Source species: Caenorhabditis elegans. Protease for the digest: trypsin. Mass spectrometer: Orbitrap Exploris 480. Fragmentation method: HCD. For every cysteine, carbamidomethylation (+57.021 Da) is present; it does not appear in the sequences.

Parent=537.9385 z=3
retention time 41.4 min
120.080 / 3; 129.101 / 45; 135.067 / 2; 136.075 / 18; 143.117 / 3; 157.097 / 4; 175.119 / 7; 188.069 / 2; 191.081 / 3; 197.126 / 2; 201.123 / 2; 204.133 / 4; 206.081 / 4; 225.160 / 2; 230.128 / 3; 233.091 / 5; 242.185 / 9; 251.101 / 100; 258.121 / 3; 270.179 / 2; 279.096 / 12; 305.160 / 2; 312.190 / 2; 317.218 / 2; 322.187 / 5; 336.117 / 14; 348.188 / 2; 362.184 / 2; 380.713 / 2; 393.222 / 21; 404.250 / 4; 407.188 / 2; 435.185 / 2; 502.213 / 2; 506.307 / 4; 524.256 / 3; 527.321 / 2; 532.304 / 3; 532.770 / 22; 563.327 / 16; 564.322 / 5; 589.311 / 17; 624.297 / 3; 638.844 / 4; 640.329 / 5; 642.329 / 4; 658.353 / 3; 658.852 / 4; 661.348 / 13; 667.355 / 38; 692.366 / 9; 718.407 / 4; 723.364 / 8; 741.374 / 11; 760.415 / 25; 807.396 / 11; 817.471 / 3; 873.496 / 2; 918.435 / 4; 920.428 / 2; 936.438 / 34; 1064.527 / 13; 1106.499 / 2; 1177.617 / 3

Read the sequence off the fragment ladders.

Since the precursor at m/z 537.9385 has charge 3+, its neutral mass is 1610.794 Da.

Reading from the C-terminal end, the y series starts at water plus a proton (19.018):
y1 175.119: +156.101 = R
y2 322.187: +147.068 = F
y3 393.222: +71.035 = A
y4 506.307: +113.085 = L/I
y5 563.327: +57.020 = G
y6 692.366: +129.039 = E
y7 807.396: +115.030 = D
y8 936.438: +129.042 = E
y9 1064.527: +128.089 = K
y10 1177.617: +113.090 = L/I
Delta mass, final y ion to intact peptide (MH+): 434.18 = unidentified residues

From a start of one proton (1.007), the b ions read from the N-terminal end:
b2 279.096: +278.089 = possibly D + Y, or M + M(+15.99) (order not shown)
b3 336.117: +57.021 = G
b4 435.185: +99.068 = V
b ion 920.428: +485.243 = unidentified residues
b ion 1106.499: +186.071 = possibly W, or A + D, or E + G (order not shown)

Partial sequence: <278.089>GVLKEDEGLAFR. Read L as L or I.

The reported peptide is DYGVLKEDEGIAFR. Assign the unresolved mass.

278.089: DY, 278.090 by calculation
The whole peptide comes to 1610.794 Da, against 1610.794 measured.

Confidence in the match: firm, 99%
Explained peaks: a2 at 251.101; internal GV-CO at 129.101; y12^2+ at 667.355; y8 at 936.438; y9^2+ at 532.770; y3 at 393.222; immonium Y at 136.075; y10^2+ at 589.311; y5 at 563.327; b3 at 336.117; y9 at 1064.527; b2 at 279.096; y7 at 807.396; y6 at 692.366; internal LK at 242.185; y1 at 175.119; y2 at 322.187; internal GV at 157.097; y4 at 506.307; y11^2+ at 638.844; y8-H2O at 918.435; immonium F at 120.080; y10 at 1177.617; y9-NH3^2+ at 524.256; b6-H2O at 658.353; internal GVL at 270.179; b10 at 1106.499; a4 at 407.188; y2-NH3 at 305.160; b4 at 435.185; b8 at 920.428; internal KEDE at 502.213